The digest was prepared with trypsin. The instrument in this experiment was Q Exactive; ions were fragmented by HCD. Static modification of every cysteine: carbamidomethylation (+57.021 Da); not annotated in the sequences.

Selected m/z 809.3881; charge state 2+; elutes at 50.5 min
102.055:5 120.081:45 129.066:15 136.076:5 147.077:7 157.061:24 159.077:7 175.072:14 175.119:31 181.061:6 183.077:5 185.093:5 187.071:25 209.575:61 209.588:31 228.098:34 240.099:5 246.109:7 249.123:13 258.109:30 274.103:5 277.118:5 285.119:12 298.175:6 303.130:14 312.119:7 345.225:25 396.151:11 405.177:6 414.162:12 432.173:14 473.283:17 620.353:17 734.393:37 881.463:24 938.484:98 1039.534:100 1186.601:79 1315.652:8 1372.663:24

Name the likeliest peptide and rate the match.
SSAGEFTGFNFQGLR, 99%

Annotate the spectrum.
y1	175.12
y3	345.23
y4	473.28
y5	620.35
y6	734.39
y7	881.46
y8	938.48
y9	1039.53
y10	1186.60
y11	1315.65
y12	1372.66
b2	175.07
b3	246.11
b4	303.13
b5	432.17
b2-H2O	157.06
b3-H2O	228.10
b4-H2O	285.12
b5-H2O	414.16
a2	147.08
int. AG	129.07
int. SA	159.08
int. GE	187.07
int. AGE-H2O	240.10
int. FT	249.12
int. AGE	258.11
int. EF	277.12
int. AGEF	405.18
E immonium	102.06
F immonium	120.08